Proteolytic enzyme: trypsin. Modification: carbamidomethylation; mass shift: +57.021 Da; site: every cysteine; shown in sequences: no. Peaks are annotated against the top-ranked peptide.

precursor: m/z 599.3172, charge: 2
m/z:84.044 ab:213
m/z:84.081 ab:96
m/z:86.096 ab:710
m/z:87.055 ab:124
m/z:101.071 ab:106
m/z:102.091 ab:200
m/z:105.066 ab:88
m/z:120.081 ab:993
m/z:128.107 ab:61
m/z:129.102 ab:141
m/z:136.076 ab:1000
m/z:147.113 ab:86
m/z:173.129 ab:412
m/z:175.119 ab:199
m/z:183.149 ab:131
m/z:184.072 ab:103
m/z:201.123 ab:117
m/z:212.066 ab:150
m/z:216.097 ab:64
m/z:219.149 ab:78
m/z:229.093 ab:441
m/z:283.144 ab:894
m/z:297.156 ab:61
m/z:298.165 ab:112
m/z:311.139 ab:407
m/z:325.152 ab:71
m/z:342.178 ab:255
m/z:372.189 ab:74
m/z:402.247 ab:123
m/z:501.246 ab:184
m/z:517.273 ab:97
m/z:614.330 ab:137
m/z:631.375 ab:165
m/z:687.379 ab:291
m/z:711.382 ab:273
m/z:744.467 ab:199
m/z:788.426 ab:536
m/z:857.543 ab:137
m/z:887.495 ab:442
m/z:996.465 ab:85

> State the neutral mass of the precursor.
Result 1196.620 Da; calc: (m/z − 1.00728) × 2.

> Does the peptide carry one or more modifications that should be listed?
No, none.

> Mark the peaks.
Imm-Y = 136.076; Imm-F = 120.081; a2 = 283.144; Imm-L/I = 86.096; y7 = 788.426; y8 = 887.495; internal-VT-28 = 173.129; b2 = 311.139; y6 = 687.379; y1 = 175.119; Imm-N = 87.055; y3 = 402.247; internal-VT = 201.123; y4 = 517.273

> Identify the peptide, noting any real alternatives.
YFVTGLDNLR, probability 0.99

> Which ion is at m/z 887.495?
m/z 887.495, ion y8, the last 8 residues (VTGLDNLR), charge 1+.

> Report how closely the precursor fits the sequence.
m/z calculated: 599.3168. Resulting error: +0.7 ppm.

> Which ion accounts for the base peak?
m/z 136.076: Imm-Y, the immonium ion of tyrosine.